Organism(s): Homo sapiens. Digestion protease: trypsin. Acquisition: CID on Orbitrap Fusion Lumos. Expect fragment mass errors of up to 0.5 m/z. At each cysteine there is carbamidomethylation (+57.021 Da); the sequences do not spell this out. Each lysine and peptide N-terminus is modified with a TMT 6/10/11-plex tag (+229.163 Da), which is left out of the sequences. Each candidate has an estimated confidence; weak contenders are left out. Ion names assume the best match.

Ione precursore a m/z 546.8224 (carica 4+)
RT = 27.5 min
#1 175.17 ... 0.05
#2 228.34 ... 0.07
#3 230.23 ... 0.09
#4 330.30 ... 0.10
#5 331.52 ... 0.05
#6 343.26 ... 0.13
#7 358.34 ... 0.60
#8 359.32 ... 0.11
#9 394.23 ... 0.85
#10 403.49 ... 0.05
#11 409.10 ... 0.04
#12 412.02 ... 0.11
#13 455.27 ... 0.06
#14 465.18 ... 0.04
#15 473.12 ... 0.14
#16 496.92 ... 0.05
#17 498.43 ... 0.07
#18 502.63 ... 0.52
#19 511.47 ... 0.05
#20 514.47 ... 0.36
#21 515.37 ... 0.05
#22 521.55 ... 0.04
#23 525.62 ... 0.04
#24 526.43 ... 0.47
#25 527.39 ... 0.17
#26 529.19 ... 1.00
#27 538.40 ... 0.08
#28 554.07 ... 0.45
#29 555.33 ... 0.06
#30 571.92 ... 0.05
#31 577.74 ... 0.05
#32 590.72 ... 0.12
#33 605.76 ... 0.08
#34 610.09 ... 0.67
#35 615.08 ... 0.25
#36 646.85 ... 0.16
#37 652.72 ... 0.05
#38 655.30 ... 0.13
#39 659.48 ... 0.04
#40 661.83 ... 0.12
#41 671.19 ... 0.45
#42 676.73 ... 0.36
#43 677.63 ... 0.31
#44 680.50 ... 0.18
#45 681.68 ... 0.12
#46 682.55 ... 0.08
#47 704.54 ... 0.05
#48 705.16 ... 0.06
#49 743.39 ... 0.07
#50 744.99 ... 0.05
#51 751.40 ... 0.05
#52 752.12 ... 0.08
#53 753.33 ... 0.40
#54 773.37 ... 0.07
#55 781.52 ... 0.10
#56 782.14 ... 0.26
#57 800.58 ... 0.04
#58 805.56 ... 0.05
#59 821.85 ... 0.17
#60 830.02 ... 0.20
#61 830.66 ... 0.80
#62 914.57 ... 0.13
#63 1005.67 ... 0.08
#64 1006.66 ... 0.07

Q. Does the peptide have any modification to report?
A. No, none.

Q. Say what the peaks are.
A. y1 = 175.17, y3 = 343.26, y7++ = 412.02, y8++ = 590.72, y8+++ = 394.23, y9++ = 655.30, y10++ = 704.54, y11++ = 753.33, y11+++ = 502.63, y12++ = 781.52, y13++ = 830.02, y13+++ = 554.07, y15+++ = 610.09, b1 = 358.34, b3 = 526.43, b5 = 680.50, b13+++ = 615.08, b15+++ = 671.19, y7-NH3 = 805.56, a1 = 330.30, a3 = 498.43, b8 or b15++ = 1005.67, b1 13C = 359.32, b3 13C = 527.39

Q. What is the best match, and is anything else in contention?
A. QPAPGPVEKPPREPAR (0.99)